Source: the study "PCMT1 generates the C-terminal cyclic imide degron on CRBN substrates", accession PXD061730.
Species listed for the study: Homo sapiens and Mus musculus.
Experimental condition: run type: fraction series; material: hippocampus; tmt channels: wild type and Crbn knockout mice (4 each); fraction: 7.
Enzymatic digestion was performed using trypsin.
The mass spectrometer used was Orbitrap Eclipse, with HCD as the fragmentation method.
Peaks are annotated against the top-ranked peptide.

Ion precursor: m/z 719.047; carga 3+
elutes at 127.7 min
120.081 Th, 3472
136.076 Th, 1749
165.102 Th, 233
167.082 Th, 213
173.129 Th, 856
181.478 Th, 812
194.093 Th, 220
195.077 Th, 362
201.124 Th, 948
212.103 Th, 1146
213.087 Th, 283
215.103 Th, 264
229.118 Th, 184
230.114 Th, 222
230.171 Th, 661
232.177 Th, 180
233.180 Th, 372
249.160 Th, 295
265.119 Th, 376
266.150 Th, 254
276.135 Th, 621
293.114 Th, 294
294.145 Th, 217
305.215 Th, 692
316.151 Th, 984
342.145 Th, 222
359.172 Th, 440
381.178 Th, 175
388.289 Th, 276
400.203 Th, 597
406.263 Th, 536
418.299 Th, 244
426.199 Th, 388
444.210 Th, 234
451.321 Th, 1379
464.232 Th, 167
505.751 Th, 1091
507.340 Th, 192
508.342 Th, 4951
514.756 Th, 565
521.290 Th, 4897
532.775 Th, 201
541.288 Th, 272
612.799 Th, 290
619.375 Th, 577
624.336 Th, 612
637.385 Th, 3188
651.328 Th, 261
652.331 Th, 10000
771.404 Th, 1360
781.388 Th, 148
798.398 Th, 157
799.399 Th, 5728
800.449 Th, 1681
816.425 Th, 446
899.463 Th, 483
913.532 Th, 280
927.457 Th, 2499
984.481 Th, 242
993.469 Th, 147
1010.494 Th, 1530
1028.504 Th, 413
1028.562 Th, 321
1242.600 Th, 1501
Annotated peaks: 451.321: y1 +K(tmtpro) | 508.342: y2 +G | 637.385: y3 +E | 800.449: y4 +Y | 913.532: y5 +L | 1028.562: y6 +D | 406.263: b1 +(tmtpro)-T | 521.290: b2 +D | 652.331: b3 +M | 799.399: b4 +F | 927.457: b5 +Q | 1028.504: b6 +T | 1242.600: b8 +VD | 619.375: y3-H2O | 781.388: b4-H2O | 1010.494: b6-H2O | 624.336: a3 | 771.404: a4 | 899.463: a5 | 173.129: int(TV-CO) | 201.124: int(TV) | 212.103: int(QT-H2O) | 215.103: int(VD) | 229.118: int(DL) | 230.114: int(QT) | 265.119: int(YE-CO) | 276.135: int(FQ) | 293.114: int(YE) | 316.151: int(TVD) | 444.210: int(QTVD) | 120.081: imm F | 136.076: imm Y | 305.215: whole tag
Proposed peptide: (tmtpro)-TDMFQTVDLYEGK(tmtpro) - secure
Modifications: a TMTpro tag on the N-terminus and a TMTpro tag on K13
Calculated monoisotopic mass: 2154.1164 Da
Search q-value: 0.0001
Organism: Mus musculus
Order not shown by the fragments: none